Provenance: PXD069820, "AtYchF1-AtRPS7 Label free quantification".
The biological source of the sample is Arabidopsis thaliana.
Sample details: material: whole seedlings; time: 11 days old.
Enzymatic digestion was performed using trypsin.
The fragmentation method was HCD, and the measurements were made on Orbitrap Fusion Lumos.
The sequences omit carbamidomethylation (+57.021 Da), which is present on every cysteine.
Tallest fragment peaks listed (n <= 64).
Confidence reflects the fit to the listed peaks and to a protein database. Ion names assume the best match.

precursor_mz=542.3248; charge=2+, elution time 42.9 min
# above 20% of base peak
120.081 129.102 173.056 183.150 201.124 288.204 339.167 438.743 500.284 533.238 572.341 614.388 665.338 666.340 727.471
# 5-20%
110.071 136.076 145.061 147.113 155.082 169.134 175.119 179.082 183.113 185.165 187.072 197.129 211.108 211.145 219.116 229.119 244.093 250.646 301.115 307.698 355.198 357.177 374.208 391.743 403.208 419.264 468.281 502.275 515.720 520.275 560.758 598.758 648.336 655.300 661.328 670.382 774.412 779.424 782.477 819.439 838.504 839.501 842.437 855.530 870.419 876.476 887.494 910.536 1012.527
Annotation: 147.113: y1, 614.388: y6, 307.698: y6^2, 727.471: y7, 855.530: y8, 229.119: b2, 357.177: b3, 129.102: y1-18, 838.504: y8-17, 419.264: y8-18^2, 211.108: b2-18, 339.167: b3-18, 201.124: a2, 355.198: internal LPGS, 468.281: internal PGSLL
Likeliest peptide: EVQLPGSLLK
Estimated probability: 45%
Close rivals: EVQIPGSLLK - 45%